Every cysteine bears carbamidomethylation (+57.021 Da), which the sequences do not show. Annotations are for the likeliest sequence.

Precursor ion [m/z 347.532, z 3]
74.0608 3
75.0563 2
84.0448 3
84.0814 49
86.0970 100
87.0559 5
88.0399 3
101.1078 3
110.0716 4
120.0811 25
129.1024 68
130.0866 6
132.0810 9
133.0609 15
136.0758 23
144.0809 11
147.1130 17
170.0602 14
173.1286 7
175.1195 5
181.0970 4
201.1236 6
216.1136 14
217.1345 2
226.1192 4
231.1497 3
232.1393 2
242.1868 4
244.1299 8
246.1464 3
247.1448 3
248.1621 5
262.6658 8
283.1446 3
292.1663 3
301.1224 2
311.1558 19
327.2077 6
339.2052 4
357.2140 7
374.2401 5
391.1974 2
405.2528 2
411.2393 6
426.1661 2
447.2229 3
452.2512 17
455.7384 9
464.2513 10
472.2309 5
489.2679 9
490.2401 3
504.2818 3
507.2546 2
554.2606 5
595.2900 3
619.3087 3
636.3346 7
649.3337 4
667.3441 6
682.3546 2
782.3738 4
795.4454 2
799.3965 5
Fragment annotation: [(133.0609, "y1 +N"), (246.1464, "y2 +L"), (374.2401, "y3 +K"), (489.2679, "y4 +D"), (636.3346, "y5 +F"), (799.3965, "y6 +Y"), (464.2513, "y7++ +K"), (242.1868, "b2 +LK"), (405.2528, "b3 +Y"), (667.3441, "b5 +FD"), (795.4454, "b6 +K"), (357.2140, "y3-NH3"), (619.3087, "y5-NH3"), (782.3738, "y6-NH3"), (391.1974, "y6-H2O++"), (455.7384, "y7-NH3++"), (649.3337, "b5-H2O"), (244.1299, "int. DK"), (292.1663, "int. KY"), (426.1661, "int. YFD"), (504.2818, "int. FDKL"), (554.2606, "int. KYFD"), (84.0814, "K-NH3 immonium"), (86.0970, "L/I immonium"), (87.0559, "N immonium"), (88.0399, "D immonium"), (101.1078, "K immonium"), (120.0811, "F immonium"), (136.0758, "Y immonium")]
Proposed peptides:
#1 LKYFDKLN 0.99
Modifications: none; Explained intensity: 54%; From protein: Peroxiredoxin-4 (PRDX4, Q13162); Location: 264-271; Neutral mass: 1039.574 Da

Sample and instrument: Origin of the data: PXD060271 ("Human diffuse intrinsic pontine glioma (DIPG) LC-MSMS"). Taxon: Homo sapiens. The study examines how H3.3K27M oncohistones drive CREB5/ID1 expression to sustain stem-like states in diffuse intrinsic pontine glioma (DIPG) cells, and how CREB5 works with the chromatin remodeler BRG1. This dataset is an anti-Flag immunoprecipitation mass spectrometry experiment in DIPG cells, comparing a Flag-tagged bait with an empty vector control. Proteolytic enzyme: trypsin. MS instrument: Q Exactive HF | fragmentation: HCD.